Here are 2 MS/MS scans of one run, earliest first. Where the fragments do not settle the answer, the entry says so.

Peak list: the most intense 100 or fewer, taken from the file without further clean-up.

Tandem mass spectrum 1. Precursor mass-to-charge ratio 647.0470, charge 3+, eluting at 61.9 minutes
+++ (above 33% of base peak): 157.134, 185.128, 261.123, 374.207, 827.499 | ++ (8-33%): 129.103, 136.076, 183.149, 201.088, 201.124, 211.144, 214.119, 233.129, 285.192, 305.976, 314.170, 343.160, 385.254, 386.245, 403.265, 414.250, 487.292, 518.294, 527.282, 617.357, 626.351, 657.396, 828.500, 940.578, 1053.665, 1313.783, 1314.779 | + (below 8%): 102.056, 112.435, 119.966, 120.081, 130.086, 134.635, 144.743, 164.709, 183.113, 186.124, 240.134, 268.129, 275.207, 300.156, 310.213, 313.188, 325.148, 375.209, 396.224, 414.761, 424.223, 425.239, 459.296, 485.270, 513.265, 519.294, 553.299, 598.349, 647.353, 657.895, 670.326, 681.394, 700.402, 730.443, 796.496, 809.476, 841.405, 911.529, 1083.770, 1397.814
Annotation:
275.207: y2 +KK
403.265: y3 +Q
518.294: y4 +N(deam)
617.357: y5 +V
730.443: y6 +L
827.499: y7 +P
414.250: y7²⁺
940.578: y8 +L
1053.665: y9 +L
1313.783: y11 +PY
657.396: y11²⁺
185.128: b2 +IA
314.170: b3 +E
527.282: b6 +VGG
626.351: b7 +V
129.103: y1-H2O
130.086: y1-NH3
385.254: y3-H2O
386.245: y3-NH3
157.134: a2
183.149: internal-LP-CO
201.088: internal-AE
211.144: internal-LP
214.119: internal-VGG
233.129: internal-PY-CO
261.123: internal-PY
300.156: internal-AEV
310.213: internal-PLV
313.188: internal-VGGV
343.160: internal-VN(deam)Q
374.207: internal-PYL
425.239: internal-PLVN(deam)
487.292: internal-PYLL
553.299: internal-PLVN(deam)Q
681.394: internal-PLVN(deam)QK
102.056: imm E
136.076: imm Y
375.209: internal-PYL isotope
519.294: y4 isotope
657.895: y11²⁺ isotope
828.500: y7 isotope
1314.779: y11 isotope
Proposed sequence: IAEVGGVPYLLPLVN(deam)QKK, 99%
Intensity explained: 85%
Source protein: Ester hydrolase C11orf54 (C11orf54, Q9H0W9)
Organism: Homo sapiens
Order not fixed by the main ion series: I1-A2, V4-G6, P8-Y9

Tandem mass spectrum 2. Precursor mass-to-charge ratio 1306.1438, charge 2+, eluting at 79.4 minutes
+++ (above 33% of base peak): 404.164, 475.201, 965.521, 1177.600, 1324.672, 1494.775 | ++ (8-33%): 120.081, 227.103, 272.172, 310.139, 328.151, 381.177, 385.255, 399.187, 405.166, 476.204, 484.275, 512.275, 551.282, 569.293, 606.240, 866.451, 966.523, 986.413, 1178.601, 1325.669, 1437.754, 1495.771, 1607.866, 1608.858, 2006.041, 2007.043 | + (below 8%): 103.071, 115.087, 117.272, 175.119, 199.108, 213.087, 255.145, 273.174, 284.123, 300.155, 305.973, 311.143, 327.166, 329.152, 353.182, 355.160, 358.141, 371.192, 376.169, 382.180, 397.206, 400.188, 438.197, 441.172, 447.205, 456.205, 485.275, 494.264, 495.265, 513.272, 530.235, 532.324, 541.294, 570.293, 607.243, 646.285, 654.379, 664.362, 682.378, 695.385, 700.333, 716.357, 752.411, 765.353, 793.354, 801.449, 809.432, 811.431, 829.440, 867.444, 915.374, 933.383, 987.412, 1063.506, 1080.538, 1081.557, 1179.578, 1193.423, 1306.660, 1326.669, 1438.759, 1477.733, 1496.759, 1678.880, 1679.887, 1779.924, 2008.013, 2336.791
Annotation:
175.119: y1 +R
272.172: y2 +P
385.255: y3 +L
532.324: y4 +F
695.385: y5 +Y
752.411: y6 +G
809.432: y7 +G
866.451: y8 +G
965.521: y9 +V
1080.538: y10 +D
1177.600: y11 +P
1324.672: y12 +F
1437.754: y13 +L
1494.775: y14 +G
1607.866: y15 +I
1678.880: y16 +A
2006.041: y19 +PET
404.164: b3 +C(pyrocam)LF
475.201: b4 +A
606.240: b5 +M
933.383: b8 +PET
255.145: y2-NH3
1477.733: y14-NH3
915.374: b8-H2O
986.413: b9-H2O
376.169: a3
447.205: a4
199.108: internal-PE-CO
213.087: internal-PD
227.103: internal-PE
310.139: internal-PET-H2O
328.151: internal-PET
358.141: internal-MPE
399.187: internal-PETA
512.275: internal-PETAI
569.293: internal-PETAIG
120.081: imm F
273.174: y2 isotope
311.143: internal-PET-H2O isotope
329.152: internal-PET isotope
400.188: internal-PETA isotope
405.166: b3 isotope
476.204: b4 isotope
570.293: internal-PETAIG isotope
607.243: b5 isotope
966.523: y9 isotope
987.412: b9-H2O isotope
1178.601: y11 isotope
1325.669: y12 isotope
1326.669: y12 2nd isotope
1438.759: y13 isotope
1495.771: y14 isotope
1608.858: y15 isotope
1679.887: y16 isotope
2007.043: y19 isotope
Proposed sequence: C(pyrocam)LFAMPETAIGLFPDVGGGYFLPR, 70%

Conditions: The analysed material came from Homo sapiens. The study asks whether proteolytic degradation of podocyte cytoskeletal proteins in kidneys donated after brain death relates to post-transplant graft dysfunction. Pooled donor kidney biopsies from suboptimal and good outcome groups were separated by SDS-PAGE, and gel lanes were cut into slices for protein topography and migration analysis (PROTOMAP). Each pool was run in two aliquot lanes. Biopsies homogenised in RIPA with inhibitors; pools of five per outcome separated by SDS-PAGE, lanes cut into horizontal slices, in-gel reduction, alkylation and trypsin digestion; nano-UHPLC-MS/MS on Q Exactive HF, label-free. Conditions of this sample: run type: fraction series; material: kidney cortex biopsy, pooled; fraction: gel slice 16. Cleavage enzyme: trypsin. Acquired on Q Exactive HF.